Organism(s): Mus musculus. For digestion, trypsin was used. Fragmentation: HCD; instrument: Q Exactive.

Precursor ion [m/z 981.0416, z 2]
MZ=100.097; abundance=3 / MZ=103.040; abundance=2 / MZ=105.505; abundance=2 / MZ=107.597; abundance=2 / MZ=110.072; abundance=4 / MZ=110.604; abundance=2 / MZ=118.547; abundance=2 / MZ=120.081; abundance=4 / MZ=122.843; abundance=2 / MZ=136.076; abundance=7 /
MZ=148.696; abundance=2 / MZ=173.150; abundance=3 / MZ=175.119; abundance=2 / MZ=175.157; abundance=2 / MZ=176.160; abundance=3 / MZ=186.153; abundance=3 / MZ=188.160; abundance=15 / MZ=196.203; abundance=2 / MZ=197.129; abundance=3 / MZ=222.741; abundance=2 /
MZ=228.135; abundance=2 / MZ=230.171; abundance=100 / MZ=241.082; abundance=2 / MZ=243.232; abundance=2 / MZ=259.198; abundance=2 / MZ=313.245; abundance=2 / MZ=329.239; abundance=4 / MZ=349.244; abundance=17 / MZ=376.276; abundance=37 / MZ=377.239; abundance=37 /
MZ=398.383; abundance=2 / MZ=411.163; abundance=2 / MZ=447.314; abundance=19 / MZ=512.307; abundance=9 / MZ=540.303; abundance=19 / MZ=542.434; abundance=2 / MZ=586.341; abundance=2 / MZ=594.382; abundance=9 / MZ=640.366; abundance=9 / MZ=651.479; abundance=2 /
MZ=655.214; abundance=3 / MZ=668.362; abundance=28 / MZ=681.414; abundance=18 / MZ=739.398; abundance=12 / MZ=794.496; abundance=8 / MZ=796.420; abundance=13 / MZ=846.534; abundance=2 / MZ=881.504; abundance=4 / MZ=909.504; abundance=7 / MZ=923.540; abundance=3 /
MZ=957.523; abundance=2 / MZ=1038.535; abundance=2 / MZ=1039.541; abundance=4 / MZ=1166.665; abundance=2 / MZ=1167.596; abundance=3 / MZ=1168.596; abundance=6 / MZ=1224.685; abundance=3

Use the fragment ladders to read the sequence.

Precursor (2+) at m/z 981.0416: neutral mass 1960.069 Da.

y series read C-terminus first; origin at water plus a proton (19.018):
y1 376.276: +357.258 = K(+229.16)
y2 447.314: +71.038 = A
y3 594.382: +147.068 = F
y4 681.414: +87.032 = S
y5 794.496: +113.082 = L/I
y6 923.540: +129.044 = E
Difference between MH+ and the last y ion: 1037.54 = an unresolved gap

b series from the N-terminal end, starting value H+ (1.007):
b1 377.239: +376.232 = F with the terminal +229.16
b2 540.303: +163.064 = Y
b3 668.362: +128.059 = Q
b4 739.398: +71.036 = A
b5 796.420: +57.022 = G
b6 909.504: +113.084 = L/I
b8 1167.596: +258.092 = perhaps E + E

Joining the ladders at b 909.504 and y 923.540: 129.04 = E

Match: [TMT6plex]-FYQAGLEELSFAK[TMT6plex], calculated mass 1960.071 Da. Telling L from I takes more than these masses.

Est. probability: 99%
Assigned peaks: immonium F = 120.081 | immonium Y = 136.076 | cleaved tag = 230.171 | a1+ = 349.244 | y1+ = 376.276 | b1+ = 377.239 | y2+ = 447.314 | a2+ = 512.307 | b2+ = 540.303 | y3+ = 594.382 | a3+ = 640.366 | b3+ = 668.362 | y4+ = 681.414 | b4+ = 739.398 | y5+ = 794.496 | b5+ = 796.420 | a6+ = 881.504 | b6+ = 909.504 | y6+ = 923.540 | b8+ = 1167.596